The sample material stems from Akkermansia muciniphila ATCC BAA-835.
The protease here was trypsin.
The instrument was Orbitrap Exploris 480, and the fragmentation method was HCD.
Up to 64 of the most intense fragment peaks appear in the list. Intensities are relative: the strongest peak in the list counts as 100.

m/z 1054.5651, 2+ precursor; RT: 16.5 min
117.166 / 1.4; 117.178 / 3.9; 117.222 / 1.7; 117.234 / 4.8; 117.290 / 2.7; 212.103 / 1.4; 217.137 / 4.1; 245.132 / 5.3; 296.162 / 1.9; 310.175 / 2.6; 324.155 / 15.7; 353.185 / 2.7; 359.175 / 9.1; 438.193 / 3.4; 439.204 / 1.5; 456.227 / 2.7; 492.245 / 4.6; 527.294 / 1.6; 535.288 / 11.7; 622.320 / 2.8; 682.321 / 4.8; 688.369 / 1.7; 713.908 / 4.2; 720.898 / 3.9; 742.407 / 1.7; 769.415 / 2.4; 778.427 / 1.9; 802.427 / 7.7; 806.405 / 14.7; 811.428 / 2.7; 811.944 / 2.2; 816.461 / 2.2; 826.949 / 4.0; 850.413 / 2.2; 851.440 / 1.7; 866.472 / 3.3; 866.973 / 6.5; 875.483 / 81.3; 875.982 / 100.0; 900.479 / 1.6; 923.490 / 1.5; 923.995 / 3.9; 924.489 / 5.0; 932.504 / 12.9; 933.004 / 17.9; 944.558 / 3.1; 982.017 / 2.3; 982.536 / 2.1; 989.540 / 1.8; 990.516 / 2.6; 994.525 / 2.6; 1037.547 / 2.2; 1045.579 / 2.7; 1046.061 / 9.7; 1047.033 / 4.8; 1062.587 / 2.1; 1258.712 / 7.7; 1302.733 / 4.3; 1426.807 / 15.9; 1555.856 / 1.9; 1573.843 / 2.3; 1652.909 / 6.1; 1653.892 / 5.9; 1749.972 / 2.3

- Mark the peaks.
  212.103: internal NP
217.137: a2+
245.132: b2+
310.175: y2+
324.155: internal PPE
359.175: b3+
439.204: b4-NH3+
456.227: b4+
492.245: internal PPEPA
535.288: y4+
622.320: y5+
682.321: b6+
713.908: y13++
769.415: y14-H2O++
778.427: y14++
806.405: y7+
826.949: y15++
850.413: b8+
866.472: y16-H2O++
866.973: y16-NH3++
875.483: y16++
875.982: y16++ 13C
923.490: y17-H2O++
923.995: y17-NH3++
924.489: y17-NH3++ 13C
932.504: y17++
933.004: y17++ 13C
1046.061: parent-NH3++
1062.587: y9+
1258.712: y11+
1302.733: b12+
1426.807: y13+
1555.856: y14+
1573.843: b15+
1652.909: y15+
1749.972: y16+

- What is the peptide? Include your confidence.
  MLNPPEPAPVKKPSSPQYK (prob. 99%)

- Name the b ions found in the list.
  b2, b3, b4, b6, b8, b12 and b15.

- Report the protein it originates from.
  ParB-like partition protein (Amuc_0133, B2ULT3), residues 225 to 243.

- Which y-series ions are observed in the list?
  y2, y4, y5, y7, y9, y11, y13, y14, y15, y16 and y17.

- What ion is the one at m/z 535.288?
  You are looking at y4+ at m/z 535.288, which corresponds to the last 4 residues (PQYK), charge 1+.